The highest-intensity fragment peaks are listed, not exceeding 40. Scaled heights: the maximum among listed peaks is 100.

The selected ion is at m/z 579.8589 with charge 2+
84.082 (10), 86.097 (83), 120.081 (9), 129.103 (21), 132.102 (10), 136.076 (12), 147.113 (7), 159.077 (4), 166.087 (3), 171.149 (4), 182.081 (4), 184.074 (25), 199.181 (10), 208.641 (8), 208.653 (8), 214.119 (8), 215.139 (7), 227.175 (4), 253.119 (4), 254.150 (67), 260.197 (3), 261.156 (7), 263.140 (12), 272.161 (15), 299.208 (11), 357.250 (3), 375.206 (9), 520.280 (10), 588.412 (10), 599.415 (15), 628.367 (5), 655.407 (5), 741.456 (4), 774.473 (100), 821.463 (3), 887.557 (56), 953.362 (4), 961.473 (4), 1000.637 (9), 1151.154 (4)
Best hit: GTLLGESLKLK
Estimated probability: 0.99
Mass error: +1.1 ppm; Explained intensity: 68%; Cleavages seen: 6 of 10; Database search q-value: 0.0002; Source protein: TIP41-like protein (TIPRL, O75663); Residues: 118-128; Organism: Homo sapiens; Neutral mass: 1157.703 Da; Stretches of unproven order: G1-T2, G5-E6, S7-K9
Assigned peaks:
* 84.08 = imm K-17
* 86.10 = imm L/I
* 129.10 = y1-18
* 147.11 = y1
* 159.08 = b2
* 199.18 = int(LL-28)
* 215.14 = int(TL)
* 227.18 = int(LL)
* 254.15 = b3-18
* 260.20 = y2
* 272.16 = b3
* 588.41 = y5
* 774.47 = y7
* 887.56 = y8
* 1000.64 = y9

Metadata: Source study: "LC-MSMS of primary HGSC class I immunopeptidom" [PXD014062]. Source organism: Homo sapiens. Survey of the MHC class I immunopeptidome of primary high-grade serous ovarian cancer tumors to find tumor-specific antigens, including those from non-exonic and aberrantly expressed sequences. Each tumor was analysed separately, with some tumors injected twice; there are no treatment or control groups. Recorded for this sample: material: ovarian tumor tissue; clinical group: high-grade serous ovarian carcinoma; extract: MHC class I immunoprecipitated peptides (W6/32). The analysis was done without digesting the sample with a protease. Data acquired on Q Exactive HF.